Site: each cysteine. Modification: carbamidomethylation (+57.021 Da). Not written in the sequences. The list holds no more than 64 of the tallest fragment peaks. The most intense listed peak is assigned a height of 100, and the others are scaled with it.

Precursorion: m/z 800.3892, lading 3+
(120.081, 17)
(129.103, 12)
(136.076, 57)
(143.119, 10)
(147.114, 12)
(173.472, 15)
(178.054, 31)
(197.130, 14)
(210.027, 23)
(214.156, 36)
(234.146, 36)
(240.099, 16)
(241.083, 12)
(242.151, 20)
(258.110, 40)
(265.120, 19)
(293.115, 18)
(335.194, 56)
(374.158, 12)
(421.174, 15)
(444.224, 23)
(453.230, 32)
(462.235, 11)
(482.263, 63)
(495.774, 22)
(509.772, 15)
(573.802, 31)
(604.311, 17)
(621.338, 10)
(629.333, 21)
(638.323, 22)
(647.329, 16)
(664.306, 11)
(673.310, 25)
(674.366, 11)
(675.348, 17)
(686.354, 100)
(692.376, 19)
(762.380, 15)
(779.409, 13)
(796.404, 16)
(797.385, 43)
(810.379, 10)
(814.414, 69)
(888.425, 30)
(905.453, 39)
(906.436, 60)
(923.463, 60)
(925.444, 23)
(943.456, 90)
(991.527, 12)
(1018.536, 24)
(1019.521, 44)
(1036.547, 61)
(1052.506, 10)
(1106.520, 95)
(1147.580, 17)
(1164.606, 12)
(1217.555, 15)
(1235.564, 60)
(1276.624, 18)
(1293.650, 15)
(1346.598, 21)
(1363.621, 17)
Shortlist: {"QIIEHASSGIQEYEQGFFTSK": 0.99}
Chemical formula: C107H159N27O36 | Explained intensity: 87% | Cleavages seen: 16 of 20 | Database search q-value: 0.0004 | Measured neutral mass: 2398.146 Da
Ion assignments: 120.081 immonium F; 129.103 y1-H2O; 136.076 immonium Y; 147.114 y1; 214.156 a2; 234.146 y2; 240.099 int QE-H2O; 242.151 b2; 258.110 int QE; 265.120 int EY-CO; 293.115 int EY; 335.194 y3; 421.174 int QEY; 453.230 b9-H2O^2; 462.235 b9^2; 482.263 y4; 509.772 b10-H2O^2; 573.802 b11-H2O^2; 604.311 b5-NH3; 621.338 b5; 629.333 y5; 638.323 b12-H2O^2; 647.329 b12^2; 673.310 y11-H2O^2; 674.366 b6-H2O; 675.348 b6-NH3; 686.354 y6; 692.376 b6; 762.380 b7-NH3; 779.409 b7; 796.404 y7-H2O; 797.385 y7-NH3; 814.414 y7; 905.453 b9-H2O; 906.436 b9-NH3; 923.463 b9; 925.444 y8-H2O; 943.456 y8; 1018.536 b10-H2O; 1019.521 b10-NH3; 1036.547 b10; 1106.520 y9; 1147.580 b11-NH3; 1164.606 b11; 1217.555 y10-H2O; 1235.564 y10; 1276.624 b12-NH3; 1293.650 b12; 1346.598 y11-NH3; 1363.621 y11

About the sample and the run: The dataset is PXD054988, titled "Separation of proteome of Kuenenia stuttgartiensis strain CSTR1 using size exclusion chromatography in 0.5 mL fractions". Sample source (organism): Candidatus Kuenenia stuttgartensis. The sample: run type: fraction series; strain: CSTR1; material: cell extract; extract: size exclusion fraction F4 (0.5 mL); fraction: F4. Proteins were cut into peptides with trypsin. Fragment spectra were generated by HCD and measured on Orbitrap Fusion.